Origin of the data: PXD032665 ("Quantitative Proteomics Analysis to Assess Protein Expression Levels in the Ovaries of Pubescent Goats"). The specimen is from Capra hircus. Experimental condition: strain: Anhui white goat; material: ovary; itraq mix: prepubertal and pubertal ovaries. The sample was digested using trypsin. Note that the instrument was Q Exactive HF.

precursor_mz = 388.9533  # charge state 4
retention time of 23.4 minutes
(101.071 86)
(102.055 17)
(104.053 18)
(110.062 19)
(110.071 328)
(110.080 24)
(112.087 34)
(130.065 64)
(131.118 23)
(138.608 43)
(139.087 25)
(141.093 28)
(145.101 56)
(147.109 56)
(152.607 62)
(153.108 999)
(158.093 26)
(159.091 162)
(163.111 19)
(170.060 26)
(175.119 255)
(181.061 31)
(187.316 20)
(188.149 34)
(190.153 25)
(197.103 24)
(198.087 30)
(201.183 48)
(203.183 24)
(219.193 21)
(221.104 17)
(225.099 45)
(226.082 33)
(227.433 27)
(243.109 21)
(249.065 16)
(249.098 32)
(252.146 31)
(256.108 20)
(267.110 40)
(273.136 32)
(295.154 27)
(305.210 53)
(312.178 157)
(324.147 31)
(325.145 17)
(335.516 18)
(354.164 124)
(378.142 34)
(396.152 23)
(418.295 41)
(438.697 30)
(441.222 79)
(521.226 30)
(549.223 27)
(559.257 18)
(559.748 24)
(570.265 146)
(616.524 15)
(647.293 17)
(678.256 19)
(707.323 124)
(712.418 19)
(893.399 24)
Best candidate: (+304.21)-IQNWHEEHR [very strong, 99%]
Theoretical neutral mass: 1551.7849 Da
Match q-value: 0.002
Observed mass: 1551.784 Da
Residues the ladder does not order: Q2-N3
Explained peaks:
* 175.119 = y1
* 312.178 = y2
* 441.222 = y3
* 570.265 = y4
* 707.323 = y5
* 354.164 = y5(2+)
* 893.399 = y6
* 418.295 = b1
* 158.093 = y1-NH3
* 295.154 = y2-NH3
* 438.697 = y6-NH3(2+)
* 559.257 = y8-H2O(2+)
* 559.748 = y8-NH3(2+)
* 378.142 = int(HEE-H2O)
* 396.152 = int(HEE)
* 101.071 = imm. Q
* 102.055 = imm. E
* 110.071 = imm. H
* 112.087 = imm. R-NH3
* 159.091 = imm. W
* 305.210 = tag ion